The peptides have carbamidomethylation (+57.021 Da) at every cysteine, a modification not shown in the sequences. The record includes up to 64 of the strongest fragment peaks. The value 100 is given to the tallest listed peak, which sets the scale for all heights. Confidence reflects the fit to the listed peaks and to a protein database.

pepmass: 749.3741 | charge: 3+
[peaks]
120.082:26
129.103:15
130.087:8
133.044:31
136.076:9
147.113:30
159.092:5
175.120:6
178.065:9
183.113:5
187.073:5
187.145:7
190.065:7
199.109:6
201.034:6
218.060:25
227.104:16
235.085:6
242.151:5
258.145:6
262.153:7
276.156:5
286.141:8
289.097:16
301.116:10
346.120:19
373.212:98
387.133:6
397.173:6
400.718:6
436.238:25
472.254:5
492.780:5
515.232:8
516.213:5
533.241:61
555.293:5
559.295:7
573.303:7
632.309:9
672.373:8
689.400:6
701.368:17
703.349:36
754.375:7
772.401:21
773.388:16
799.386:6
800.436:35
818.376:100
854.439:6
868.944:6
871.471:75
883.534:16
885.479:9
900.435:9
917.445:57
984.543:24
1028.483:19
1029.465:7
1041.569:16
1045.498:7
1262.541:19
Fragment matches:
mz,ion
147.113,y1 +K
276.156,y2 +E
373.212,y3 +P
533.241,y4 +C
632.309,y5 +V
703.349,y6 +A
818.376,y7 +D
917.445,y8 +V
1045.498,y9 +Q
1262.541,y11 +GC
472.254,b4
559.295,b5 +S
672.373,b6 +L
800.436,b7 +Q
871.471,b8 +A
984.543,b9 +L
1041.569,b10 +G
129.103,y1-18
130.087,y1-17
258.145,y2-18
515.232,y4-18
516.213,y4-17
1028.483,y9-17
854.439,b8-17
187.073,DA internal
190.065,GC-28 internal
199.109,PE-28 internal
218.060,GC internal
227.104,PE internal
242.151,LQ internal
286.141,VDA internal
289.097,CQ internal
346.120,GCQ internal
387.133,CPE internal
573.303,PFQSL internal
701.368,PFQSLQ internal
120.082,imm(F)
133.044,imm(C(cam))
Best match: VPFQSLQALGCQVDAVCPEK
Confidence in the match: 98%
Lower-ranked matches: none close
Formula: C97H156N26O31S2 | Calculated monoisotopic mass: 2245.0871 Da | Share of listed intensity explained: 79% | Bonds covered: 16 of 19 | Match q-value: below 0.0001

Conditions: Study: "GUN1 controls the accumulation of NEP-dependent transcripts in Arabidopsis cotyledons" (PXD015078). The sample was prepared from Arabidopsis thaliana. Peptides were generated by digestion with trypsin. What were the spectra measured on? Q Exactive.